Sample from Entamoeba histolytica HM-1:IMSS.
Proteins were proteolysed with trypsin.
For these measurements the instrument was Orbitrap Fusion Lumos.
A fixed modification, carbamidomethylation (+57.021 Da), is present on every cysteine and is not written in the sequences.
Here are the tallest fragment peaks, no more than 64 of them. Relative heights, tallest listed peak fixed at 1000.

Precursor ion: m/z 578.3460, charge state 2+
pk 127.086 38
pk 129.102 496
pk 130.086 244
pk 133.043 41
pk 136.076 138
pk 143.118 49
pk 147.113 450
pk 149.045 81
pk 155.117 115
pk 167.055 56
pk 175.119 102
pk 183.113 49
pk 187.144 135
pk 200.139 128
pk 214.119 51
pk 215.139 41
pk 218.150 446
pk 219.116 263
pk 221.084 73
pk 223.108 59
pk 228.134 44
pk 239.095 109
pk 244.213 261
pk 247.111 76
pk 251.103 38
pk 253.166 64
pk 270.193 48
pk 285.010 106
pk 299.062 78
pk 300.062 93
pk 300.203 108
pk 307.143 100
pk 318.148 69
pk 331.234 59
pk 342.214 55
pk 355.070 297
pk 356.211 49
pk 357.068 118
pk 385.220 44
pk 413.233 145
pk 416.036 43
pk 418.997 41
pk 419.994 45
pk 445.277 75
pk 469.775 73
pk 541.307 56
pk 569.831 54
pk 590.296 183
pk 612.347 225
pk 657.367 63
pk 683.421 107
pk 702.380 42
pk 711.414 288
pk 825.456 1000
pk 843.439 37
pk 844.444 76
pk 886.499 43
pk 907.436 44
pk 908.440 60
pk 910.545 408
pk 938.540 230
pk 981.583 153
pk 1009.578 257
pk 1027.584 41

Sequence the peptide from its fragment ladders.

A neutral mass of 1154.677 Da follows from the precursor at m/z 578.3460 with charge 2+.

The y ladder begins at 19.018 (water plus a proton) and is read from the C-terminus:
y1 147.113: +128.095 = K
y2 218.150: +71.037 = A
y3 331.234: +113.084 = L/I
y4 445.277: +114.043 = N
y? 886.499: +441.222 = a gap, not read here
Difference between MH+ and the last y ion: 269.19 = a mass that would fit L/I + R

b ladder, starting at 1.007 for a proton, read from the N-terminus:
b2 270.193: +269.186 = a mass that would fit L/I + R
b3 385.220: +115.027 = D
b? 541.307: +156.087 = a mass that would fit R, or G + V
b? 612.347: +71.040 = A
b? 711.414: +99.067 = V
b? 825.456: +114.042 = N
b? 938.540: +113.084 = L/I
b? 1009.578: +71.038 = A
From the end of the b ladder to the whole peptide (MH+, less water): 128.10 = K

What the steps support is [269.186 Da]D[156.087 Da]AVNLAK; they leave the rest open. L is written for L/I.

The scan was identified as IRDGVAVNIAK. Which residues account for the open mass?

269.186 Da is IR, whose residues add up to 269.185.
156.087 Da is GV, whose residues add up to 156.090.
The peptide's calculated mass is 1154.677 Da.

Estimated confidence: 99%
What each peak is:
- y1-H2O, 129.102
- y1-NH3, 130.086
- y1, 147.113
- y2-H2O, 200.139
- int. VN, 214.119
- y2, 218.150
- int. NI, 228.134
- b2-NH3, 253.166
- b2, 270.193
- y3, 331.234
- b7++, 356.211
- b3, 385.220
- b8++, 413.233
- y4, 445.277
- b9++, 469.775
- b5, 541.307
- prec-NH3++, 569.831
- b6, 612.347
- a7, 683.421
- b7, 711.414
- b8, 825.456
- y9, 886.499
- a9, 910.545
- b9, 938.540
- a10, 981.583
- b10, 1009.578